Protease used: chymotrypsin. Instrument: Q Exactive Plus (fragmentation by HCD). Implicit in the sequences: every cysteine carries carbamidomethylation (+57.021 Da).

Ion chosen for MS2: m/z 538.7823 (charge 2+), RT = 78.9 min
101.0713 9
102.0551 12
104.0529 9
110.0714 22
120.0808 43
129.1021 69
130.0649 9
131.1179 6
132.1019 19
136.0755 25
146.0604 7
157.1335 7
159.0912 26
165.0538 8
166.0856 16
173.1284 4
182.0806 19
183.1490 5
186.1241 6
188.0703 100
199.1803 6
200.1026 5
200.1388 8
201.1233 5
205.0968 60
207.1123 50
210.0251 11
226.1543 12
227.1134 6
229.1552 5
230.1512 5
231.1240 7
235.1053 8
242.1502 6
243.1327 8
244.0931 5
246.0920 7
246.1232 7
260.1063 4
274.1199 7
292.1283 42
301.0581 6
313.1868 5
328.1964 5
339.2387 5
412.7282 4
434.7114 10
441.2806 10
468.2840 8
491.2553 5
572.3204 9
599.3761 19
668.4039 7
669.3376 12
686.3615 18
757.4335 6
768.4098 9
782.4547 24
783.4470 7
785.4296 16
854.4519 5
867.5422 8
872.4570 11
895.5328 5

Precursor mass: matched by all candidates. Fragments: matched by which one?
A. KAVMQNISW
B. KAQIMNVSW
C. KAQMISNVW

Answer B: KAQIMNVSW. b and y ion matches: 5 for A, 9 for B and 5 for C.

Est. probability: 99%
Annotation: y_1+ 205.0968; y_2+ 292.1283; immonium W 159.0912; b_6+ 686.3615; b_7+ 785.4296; b_6-NH3+ 669.3376; b_8+ 872.4570; b_4+ 441.2806; b_5+ 572.3204; immonium Q 101.0713; b_7-NH3+ 768.4098; immonium M 104.0529; b_2+ 200.1388; y_2-H2O+ 274.1199; a_7+ 757.4335; b_8-H2O+ 854.4519; internal AQI 313.1868; b_3+ 328.1964